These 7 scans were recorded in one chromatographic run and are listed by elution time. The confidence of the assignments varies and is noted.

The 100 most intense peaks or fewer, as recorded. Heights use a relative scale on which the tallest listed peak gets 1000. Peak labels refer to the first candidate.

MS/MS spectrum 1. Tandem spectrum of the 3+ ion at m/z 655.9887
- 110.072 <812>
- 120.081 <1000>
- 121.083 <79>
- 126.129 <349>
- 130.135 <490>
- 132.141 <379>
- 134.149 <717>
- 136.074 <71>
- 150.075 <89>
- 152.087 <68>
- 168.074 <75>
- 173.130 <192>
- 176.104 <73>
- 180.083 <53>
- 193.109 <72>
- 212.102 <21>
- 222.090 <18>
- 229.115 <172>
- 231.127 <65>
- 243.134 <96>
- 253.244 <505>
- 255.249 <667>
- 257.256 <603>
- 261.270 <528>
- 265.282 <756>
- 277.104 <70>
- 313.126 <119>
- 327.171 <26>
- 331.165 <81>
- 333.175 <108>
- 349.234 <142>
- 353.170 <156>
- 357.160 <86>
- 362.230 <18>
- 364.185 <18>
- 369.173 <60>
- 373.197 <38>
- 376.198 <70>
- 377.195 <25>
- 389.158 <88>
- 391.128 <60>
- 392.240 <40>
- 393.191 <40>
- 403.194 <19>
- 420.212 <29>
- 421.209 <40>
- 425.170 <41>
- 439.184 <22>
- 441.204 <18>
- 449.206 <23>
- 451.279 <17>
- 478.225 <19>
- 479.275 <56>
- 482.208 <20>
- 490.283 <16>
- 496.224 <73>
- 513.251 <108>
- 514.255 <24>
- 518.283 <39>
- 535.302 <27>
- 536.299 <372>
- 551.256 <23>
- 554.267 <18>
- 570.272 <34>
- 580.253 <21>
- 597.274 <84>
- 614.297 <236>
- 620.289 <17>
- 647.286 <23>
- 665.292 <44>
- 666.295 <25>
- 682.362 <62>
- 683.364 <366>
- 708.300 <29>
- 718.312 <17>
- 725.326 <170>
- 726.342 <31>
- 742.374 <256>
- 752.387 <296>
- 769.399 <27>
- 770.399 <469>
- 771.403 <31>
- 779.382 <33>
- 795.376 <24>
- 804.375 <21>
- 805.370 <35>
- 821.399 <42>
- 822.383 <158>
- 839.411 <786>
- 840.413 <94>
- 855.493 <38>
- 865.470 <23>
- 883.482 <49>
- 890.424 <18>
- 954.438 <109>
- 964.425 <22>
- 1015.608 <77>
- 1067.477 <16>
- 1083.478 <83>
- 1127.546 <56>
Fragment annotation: 376.198 y3 +SNR | 513.251 y4 +H | 614.297 y5 +T | 839.411 y7 +PQ | 420.212 y7++ | 954.438 y8 +D | 1083.478 y9 +E | 392.240 b1 +[TMTpro]-S | 479.275 b2 +S | 536.299 b3 +G | 683.364 b4 +F | 770.399 b5 +S | 883.482 b6 +L | 1127.546 b8 +ED | 496.224 y4-NH3 | 597.274 y5-NH3 | 725.326 y6-NH3 | 821.399 y7-H2O | 822.383 y7-NH3 | 518.283 b3-H2O | 752.387 b5-H2O | 865.470 b6-H2O | 451.279 a2 | 855.493 a6 | 243.134 internal LE | 551.256 internal PQTHS | 110.072 imm H | 120.081 imm F | 126.129 reporter | 130.135 reporter | 132.141 reporter | 134.149 reporter | 121.083 imm F iso1 | 514.255 y4 iso1 | 771.403 b5 iso1 | 840.413 y7 iso1
Top candidate: [TMTpro]-SSGFSLEDPQTHSNR
Match confidence: 99%
Mods: a TMTpro tag on the N-terminus
Theoretical neutral mass: 1964.9513 Da
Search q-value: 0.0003
Neutral mass: 1964.944 Da

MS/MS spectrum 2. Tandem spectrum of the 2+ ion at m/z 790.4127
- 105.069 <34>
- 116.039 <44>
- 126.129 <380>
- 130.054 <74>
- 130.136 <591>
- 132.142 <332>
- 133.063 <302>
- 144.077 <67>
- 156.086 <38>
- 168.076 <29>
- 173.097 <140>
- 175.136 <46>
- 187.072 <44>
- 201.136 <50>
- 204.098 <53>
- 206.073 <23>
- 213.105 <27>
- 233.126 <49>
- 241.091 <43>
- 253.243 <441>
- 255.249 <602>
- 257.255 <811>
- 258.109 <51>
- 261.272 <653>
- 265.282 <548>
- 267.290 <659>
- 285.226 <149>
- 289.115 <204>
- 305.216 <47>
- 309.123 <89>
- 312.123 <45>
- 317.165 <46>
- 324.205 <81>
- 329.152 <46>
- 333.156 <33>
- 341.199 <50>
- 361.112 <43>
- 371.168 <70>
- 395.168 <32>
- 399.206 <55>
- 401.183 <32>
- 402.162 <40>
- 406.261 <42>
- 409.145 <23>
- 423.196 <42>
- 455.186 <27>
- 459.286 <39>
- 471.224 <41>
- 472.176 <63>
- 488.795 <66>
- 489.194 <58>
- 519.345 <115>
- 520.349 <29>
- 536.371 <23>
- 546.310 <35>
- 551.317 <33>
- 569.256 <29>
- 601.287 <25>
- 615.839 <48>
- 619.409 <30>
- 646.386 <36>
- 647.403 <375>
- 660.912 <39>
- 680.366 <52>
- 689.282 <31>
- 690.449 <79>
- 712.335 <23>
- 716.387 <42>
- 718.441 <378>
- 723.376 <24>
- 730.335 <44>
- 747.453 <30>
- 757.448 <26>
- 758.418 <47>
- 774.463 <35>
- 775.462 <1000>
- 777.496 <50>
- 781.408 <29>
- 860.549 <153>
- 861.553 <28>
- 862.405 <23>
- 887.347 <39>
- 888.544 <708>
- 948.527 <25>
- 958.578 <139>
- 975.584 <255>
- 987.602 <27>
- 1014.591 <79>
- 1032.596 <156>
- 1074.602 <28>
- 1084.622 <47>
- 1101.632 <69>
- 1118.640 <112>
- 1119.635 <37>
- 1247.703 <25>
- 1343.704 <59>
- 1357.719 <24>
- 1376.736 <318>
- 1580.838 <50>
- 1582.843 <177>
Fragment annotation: 204.098 y2 +AN | 406.261 b1 +[TMTpro]-T | 519.345 b2 +L | 647.403 b3 +Q | 718.441 b4 +A | 775.462 b5 +G | 888.544 b6 +L | 975.584 b7 +S | 1032.596 b8 +G | 1247.703 b10 +SQ | 1376.736 b11 +E | 187.072 y2-NH3 | 757.448 b5-H2O | 1014.591 b8-H2O | 1101.632 b9-H2O | 619.409 a3 | 690.449 a4 | 860.549 a6 | 781.408 parent-H2O++ | 402.162 internal GSQE | 305.216 cleaved tag | 126.129 reporter | 130.136 reporter | 132.142 reporter | 520.349 b2 iso1 | 861.553 a6 iso1
Top candidate: [TMTpro]-TLQAGLSGSQEAN
Match confidence: 99%
Mods: a TMTpro tag on the N-terminus
Theoretical neutral mass: 1578.8174 Da
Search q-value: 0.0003
Neutral mass: 1578.811 Da

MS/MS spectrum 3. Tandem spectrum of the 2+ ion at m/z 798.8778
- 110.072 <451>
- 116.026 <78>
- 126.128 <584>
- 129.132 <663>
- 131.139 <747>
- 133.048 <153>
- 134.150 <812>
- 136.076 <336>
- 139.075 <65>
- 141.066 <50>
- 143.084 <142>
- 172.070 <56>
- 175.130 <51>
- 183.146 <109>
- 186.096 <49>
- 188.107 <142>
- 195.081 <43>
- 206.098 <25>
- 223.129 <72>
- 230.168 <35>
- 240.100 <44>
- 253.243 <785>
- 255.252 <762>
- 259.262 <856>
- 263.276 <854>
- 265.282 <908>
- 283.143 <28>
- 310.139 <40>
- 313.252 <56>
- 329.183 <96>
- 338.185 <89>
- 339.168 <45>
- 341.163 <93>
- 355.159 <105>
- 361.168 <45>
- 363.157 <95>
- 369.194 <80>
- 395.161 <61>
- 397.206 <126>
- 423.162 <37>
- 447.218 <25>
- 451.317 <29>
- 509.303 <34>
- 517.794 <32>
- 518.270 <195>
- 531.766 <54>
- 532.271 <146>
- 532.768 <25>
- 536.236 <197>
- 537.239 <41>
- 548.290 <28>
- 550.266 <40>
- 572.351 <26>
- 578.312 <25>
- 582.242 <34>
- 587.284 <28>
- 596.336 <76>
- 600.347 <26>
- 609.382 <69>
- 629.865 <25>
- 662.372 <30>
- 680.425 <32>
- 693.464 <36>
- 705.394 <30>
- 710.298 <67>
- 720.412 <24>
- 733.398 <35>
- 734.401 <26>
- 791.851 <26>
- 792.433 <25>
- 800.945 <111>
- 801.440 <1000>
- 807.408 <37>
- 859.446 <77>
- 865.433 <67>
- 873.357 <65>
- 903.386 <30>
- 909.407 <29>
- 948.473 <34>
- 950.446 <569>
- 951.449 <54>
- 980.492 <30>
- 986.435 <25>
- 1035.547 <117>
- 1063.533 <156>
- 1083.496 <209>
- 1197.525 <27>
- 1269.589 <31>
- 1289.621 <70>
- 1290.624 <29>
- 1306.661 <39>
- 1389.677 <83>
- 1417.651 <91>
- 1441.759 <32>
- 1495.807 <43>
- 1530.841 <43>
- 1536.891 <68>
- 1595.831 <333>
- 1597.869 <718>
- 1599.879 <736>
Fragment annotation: 338.185 y2 +YR | 550.266 y4 +PD | 710.298 y5 +C[Carbamidomethyl] | 873.357 y6 +Y | 986.435 y7 +L | 1083.496 y8 +P | 1197.525 y9 +N | 329.183 b3 +NTL | 188.107 a2 | 136.076 imm Y | 126.128 reporter | 129.132 reporter | 131.139 reporter | 134.150 reporter
Top candidate: NTLANPLYC[Carbamidomethyl]PDYR
Match confidence: 50%
Neutral mass: 1595.741 Da

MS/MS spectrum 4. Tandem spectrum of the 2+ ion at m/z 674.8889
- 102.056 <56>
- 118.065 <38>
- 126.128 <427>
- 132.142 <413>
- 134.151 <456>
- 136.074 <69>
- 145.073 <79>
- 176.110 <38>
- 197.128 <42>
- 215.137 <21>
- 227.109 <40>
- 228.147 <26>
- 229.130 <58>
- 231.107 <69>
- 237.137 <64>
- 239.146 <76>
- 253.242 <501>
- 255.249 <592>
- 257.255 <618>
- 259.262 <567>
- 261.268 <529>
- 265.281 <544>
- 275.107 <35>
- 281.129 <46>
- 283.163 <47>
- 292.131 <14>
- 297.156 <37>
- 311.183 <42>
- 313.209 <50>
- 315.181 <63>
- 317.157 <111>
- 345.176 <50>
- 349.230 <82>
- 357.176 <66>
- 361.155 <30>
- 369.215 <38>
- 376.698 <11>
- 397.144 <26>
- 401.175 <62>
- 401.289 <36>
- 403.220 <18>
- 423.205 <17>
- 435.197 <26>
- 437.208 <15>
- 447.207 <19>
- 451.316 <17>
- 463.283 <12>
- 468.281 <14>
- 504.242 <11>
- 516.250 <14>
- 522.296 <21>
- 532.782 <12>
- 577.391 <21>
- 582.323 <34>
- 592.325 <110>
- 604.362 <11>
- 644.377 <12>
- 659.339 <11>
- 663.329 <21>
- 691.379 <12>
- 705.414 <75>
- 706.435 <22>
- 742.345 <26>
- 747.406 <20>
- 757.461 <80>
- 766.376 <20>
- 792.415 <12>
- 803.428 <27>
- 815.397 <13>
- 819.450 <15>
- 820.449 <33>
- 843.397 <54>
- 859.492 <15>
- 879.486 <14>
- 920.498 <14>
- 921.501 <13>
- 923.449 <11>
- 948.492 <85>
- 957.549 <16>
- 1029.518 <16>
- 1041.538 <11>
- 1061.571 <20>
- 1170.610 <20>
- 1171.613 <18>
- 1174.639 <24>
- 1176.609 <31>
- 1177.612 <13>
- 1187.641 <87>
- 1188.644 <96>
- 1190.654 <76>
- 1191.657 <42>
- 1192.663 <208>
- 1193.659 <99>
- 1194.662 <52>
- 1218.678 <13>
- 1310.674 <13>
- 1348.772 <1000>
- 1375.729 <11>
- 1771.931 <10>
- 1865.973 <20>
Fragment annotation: 401.289 y3 +IIR | 644.377 y5 +NE | 757.461 y6 +I | 957.549 y8 +AE | 463.283 b2 +[TMTpro]-SA | 592.325 b3 +E | 705.414 b4 +I | 819.450 b5 +N | 948.492 b6 +E | 1061.571 b7 +I | 920.498 a6 | 1348.772 parent | 102.056 imm E | 126.128 reporter | 132.142 reporter | 134.151 reporter | 921.501 a6 iso1
Top candidate: [TMTpro]-SAEINEIIR
Match confidence: 75%
Neutral mass: 1347.763 Da

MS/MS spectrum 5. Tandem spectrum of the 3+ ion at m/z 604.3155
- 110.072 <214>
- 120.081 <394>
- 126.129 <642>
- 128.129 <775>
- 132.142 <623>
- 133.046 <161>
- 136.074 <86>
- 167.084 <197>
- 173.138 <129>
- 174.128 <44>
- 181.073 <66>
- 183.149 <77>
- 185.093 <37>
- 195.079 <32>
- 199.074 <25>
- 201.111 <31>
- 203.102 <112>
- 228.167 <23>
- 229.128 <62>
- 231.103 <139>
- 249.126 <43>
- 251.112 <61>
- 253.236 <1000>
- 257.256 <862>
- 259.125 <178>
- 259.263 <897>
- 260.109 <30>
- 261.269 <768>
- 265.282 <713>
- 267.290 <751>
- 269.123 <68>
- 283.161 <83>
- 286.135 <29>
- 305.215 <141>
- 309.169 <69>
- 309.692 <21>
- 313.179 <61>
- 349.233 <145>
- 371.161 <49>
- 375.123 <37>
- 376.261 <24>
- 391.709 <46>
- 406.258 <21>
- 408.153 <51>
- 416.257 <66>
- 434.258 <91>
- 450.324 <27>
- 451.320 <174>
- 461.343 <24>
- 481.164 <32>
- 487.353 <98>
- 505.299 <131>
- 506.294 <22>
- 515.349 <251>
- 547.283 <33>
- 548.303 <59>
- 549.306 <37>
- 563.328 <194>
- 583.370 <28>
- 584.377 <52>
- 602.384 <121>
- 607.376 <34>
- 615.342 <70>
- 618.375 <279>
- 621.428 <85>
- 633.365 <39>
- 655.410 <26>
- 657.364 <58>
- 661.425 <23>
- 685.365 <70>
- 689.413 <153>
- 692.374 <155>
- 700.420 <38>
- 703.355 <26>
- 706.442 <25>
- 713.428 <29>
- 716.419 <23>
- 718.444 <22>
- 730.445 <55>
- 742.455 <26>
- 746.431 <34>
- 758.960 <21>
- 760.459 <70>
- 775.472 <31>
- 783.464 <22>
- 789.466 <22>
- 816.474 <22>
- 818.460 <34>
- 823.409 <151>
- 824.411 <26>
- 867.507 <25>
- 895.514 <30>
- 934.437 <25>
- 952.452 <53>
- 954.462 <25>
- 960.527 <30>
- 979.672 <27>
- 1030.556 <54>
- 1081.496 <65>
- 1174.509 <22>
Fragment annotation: 416.257 y3 +IQR | 563.328 y4 +F | 692.374 y5 +E | 823.409 y6 +M | 952.452 y7 +E | 1081.496 y8 +E | 515.349 b2 +[TMTpro]-PI | 602.384 b3 +S | 730.445 b4 +Q | 934.437 y7-H2O | 584.377 b3-H2O | 487.353 a2 | 120.081 imm F | 305.215 cleaved tag | 126.129 reporter | 128.129 reporter | 132.142 reporter | 824.411 y6 iso1
Top candidate: [TMTpro]-PISQEEMEFIQR
Match confidence: 95%
Mods: a TMTpro tag on the N-terminus
Theoretical neutral mass: 1809.9256 Da
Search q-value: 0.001
Neutral mass: 1809.925 Da

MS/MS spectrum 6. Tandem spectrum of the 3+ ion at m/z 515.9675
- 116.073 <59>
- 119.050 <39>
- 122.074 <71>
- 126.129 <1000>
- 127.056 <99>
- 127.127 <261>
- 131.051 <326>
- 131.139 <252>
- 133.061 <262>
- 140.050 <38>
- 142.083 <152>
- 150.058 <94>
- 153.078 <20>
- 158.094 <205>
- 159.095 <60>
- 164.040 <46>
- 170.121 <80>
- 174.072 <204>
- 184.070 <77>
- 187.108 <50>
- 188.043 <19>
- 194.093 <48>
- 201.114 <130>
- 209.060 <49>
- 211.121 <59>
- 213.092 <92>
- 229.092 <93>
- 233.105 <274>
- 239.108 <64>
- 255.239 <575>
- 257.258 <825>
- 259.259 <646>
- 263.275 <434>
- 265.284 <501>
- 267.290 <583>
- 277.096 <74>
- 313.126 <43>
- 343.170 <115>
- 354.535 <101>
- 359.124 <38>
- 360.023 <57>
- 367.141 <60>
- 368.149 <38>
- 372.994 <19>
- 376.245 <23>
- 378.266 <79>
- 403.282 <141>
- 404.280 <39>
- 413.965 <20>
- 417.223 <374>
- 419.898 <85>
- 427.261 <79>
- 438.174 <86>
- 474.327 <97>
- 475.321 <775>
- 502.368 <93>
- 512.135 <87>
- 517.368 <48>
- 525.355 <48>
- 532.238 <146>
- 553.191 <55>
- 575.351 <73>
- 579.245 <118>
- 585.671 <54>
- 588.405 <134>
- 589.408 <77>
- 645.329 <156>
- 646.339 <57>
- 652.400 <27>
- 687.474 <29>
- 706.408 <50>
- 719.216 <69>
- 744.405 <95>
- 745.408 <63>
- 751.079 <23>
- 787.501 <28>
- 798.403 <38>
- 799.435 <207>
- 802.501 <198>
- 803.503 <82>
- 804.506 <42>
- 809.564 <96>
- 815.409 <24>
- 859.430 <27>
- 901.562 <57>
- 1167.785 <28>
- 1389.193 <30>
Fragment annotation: 417.223 y3 +QNR | 532.238 y4 +D | 645.329 y5 +I | 744.405 y6 +V | 859.430 y7 +D | 404.280 b1 +[TMTpro]-V | 475.321 b2 +A | 588.405 b3 +I | 687.474 b4 +V | 802.501 b5 +D | 901.562 b6 +V | 158.094 y1-NH3 | 126.129 reporter | 127.127 reporter | 131.139 reporter | 589.408 b3 iso1 | 745.408 y6 iso1 | 803.503 b5 iso1 | 804.506 b5 iso2
Top candidate: [TMTpro]-VAIVDVIDQNR
Match confidence: 99%
Mods: a TMTpro tag on the N-terminus
Theoretical neutral mass: 1544.8847 Da
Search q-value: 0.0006
Neutral mass: 1544.881 Da

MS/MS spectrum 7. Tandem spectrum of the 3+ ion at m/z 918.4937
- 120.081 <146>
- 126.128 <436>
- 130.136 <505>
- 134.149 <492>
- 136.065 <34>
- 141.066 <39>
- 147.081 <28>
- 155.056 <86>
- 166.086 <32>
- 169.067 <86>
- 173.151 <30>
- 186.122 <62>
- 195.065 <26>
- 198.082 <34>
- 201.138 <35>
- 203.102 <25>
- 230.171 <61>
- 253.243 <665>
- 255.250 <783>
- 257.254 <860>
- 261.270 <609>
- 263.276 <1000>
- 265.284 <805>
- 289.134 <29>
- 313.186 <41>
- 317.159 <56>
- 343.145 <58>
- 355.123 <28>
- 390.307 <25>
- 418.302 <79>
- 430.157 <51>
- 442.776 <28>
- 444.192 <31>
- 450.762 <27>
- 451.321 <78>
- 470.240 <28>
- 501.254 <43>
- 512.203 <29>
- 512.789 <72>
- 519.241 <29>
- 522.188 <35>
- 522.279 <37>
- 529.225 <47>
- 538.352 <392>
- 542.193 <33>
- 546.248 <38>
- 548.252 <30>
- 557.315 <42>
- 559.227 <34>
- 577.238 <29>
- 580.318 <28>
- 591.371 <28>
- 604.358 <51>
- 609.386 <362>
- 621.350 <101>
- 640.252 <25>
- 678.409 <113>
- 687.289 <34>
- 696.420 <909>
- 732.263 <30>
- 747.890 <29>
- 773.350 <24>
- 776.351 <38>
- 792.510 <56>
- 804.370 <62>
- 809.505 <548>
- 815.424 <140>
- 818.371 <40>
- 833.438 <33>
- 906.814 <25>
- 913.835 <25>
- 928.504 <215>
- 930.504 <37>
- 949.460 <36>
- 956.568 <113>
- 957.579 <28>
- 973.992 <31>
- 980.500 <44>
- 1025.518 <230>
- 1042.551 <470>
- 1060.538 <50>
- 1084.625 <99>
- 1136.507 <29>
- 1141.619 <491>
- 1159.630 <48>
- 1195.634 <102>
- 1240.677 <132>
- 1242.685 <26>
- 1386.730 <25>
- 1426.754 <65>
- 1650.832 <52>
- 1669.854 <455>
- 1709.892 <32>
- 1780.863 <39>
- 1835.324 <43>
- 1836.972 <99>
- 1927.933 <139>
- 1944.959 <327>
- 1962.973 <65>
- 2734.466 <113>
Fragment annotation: none made
Top candidate: unassigned
Neutral mass: 2752.459 Da

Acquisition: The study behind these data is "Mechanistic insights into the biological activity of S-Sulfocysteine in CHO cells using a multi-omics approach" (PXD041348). The origin of the sample is Cricetulus griseus. Recorded for this sample: run type: fraction series; strain: CHO-K1 GS; material: cells; extract: tryptic peptides, high pH reversed-phase fraction; fraction: fraction 2. Proteins were cut into peptides with trypsin. Which instrument? timsTOF Pro.